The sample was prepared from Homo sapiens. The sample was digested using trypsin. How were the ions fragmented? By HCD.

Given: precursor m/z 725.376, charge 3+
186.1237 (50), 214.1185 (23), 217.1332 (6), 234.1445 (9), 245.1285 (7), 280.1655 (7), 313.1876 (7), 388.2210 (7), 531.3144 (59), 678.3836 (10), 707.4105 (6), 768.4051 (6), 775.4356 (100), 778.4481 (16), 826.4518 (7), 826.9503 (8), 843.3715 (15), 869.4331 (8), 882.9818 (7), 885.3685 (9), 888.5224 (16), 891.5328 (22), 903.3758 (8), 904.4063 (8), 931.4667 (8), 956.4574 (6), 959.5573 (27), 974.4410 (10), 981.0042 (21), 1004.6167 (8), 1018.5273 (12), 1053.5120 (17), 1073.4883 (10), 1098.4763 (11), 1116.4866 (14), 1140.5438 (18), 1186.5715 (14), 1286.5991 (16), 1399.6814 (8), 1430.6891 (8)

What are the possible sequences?
NVVGRMPDC(+57.02)SVALPFPSISK 99%

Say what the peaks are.
186.1237	a2
214.1185	b2
217.1332	internal PF-CO
234.1445	y2
245.1285	internal PF
313.1876	b3
388.2210	y7^2
531.3144	y5
678.3836	y6
775.4356	y7
869.4331	b8
888.5224	y8
931.4667	y17^2
959.5573	y9
981.0042	y18^2
1098.4763	b10-H2O
1116.4866	b10
1286.5991	b12
1399.6814	b13

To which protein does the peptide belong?
Mediator of DNA damage checkpoint protein 1 (MDC1, Q14676), residues 54 to 73.

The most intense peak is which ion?
The ion at m/z 775.4356 is y7, corresponding to the last 7 residues (PFPSISK), charge 1+.